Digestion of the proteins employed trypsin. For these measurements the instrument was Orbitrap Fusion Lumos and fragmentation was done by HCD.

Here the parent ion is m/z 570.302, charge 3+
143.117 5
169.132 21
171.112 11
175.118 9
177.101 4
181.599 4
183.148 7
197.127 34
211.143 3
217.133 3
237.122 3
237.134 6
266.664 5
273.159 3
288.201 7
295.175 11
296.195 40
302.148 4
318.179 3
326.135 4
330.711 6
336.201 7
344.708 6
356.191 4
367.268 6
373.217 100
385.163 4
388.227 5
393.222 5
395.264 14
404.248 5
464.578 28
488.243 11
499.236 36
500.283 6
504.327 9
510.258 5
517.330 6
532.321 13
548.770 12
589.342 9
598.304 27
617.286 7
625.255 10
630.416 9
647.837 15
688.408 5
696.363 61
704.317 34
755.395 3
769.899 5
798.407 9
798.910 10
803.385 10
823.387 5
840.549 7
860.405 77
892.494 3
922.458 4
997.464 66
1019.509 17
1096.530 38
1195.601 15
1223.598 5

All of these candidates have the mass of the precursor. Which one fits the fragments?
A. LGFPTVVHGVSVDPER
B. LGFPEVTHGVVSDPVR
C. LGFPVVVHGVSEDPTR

Which one? C, LGFPVVVHGVSEDPTR.

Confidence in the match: confident
Fragment annotation:
* 143.117 = a2
* 169.132 = PV-CO internal
* 171.112 = b2
* 175.118 = y1
* 197.127 = PV internal
* 237.134 = VH internal
* 296.195 = PVV internal
* 302.148 = GFP internal
* 318.179 = b3
* 336.201 = VVH internal
* 356.191 = y3-NH3
* 373.217 = y3
* 393.222 = VVHG internal
* 395.264 = PVVV internal
* 464.578 = y13 3+
* 488.243 = y4
* 499.236 = y9 2+
* 532.321 = PVVVH internal
* 548.770 = y10 2+
* 589.342 = PVVVHG internal
* 598.304 = y11 2+
* 617.286 = y5
* 647.837 = y12 2+
* 696.363 = y13 2+
* 704.317 = y6
* 769.899 = y14 2+
* 798.407 = y15 2+
* 798.910 = y15 2+ 13C
* 803.385 = y7
* 860.405 = y8
* 997.464 = y9
* 1096.530 = y10
* 1195.601 = y11